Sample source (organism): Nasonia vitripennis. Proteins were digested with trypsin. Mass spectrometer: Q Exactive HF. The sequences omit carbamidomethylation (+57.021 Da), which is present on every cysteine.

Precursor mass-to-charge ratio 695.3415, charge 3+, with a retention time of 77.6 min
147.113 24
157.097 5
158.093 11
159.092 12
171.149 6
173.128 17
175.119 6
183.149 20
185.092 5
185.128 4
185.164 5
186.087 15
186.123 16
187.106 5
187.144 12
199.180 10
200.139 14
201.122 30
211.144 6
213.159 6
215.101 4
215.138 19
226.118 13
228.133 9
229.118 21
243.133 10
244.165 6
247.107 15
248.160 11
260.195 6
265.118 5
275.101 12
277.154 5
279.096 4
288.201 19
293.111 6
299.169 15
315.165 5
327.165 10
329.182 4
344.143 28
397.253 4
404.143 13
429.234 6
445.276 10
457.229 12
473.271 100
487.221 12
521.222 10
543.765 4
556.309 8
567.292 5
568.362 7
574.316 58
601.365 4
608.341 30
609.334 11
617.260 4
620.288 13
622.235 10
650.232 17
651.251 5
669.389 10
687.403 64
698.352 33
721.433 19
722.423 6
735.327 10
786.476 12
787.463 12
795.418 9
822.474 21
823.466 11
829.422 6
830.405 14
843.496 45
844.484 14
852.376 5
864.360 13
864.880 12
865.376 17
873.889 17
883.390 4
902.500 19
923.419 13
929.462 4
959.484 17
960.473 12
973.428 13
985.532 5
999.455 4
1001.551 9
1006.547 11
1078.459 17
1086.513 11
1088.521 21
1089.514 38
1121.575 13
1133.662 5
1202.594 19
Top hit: VEDLYEDVDYGVLTPQTK
Confidence: 99%
Close rivals: none found
Mods: none | Formula: C93H142N20O34 | Monoisotopic mass: 2082.9997 Da | Matched intensity: 38% | Bond coverage: 14 of 17 | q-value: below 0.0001 | Protein's organism: Nasonia vitripennis | Neutral mass: 2083.003 Da
Fragment matches: 147.113 = y1 | 248.160 = y2 | 473.271 = y4 | 574.316 = y5 | 687.403 = y6 | 786.476 = y7 | 843.496 = y8 | 1006.547 = y9 | 1121.575 = y10 | 229.118 = b2 | 344.143 = b3 | 457.229 = b4 | 620.288 = b5 | 864.360 = b7 | 1078.459 = b9 | 228.133 = y4-H2O^2+ | 556.309 = y5-H2O | 669.389 = y6-H2O | 201.122 = a2 | 429.234 = a4 | 327.165 = internal TPQ | 521.222 = internal EDLY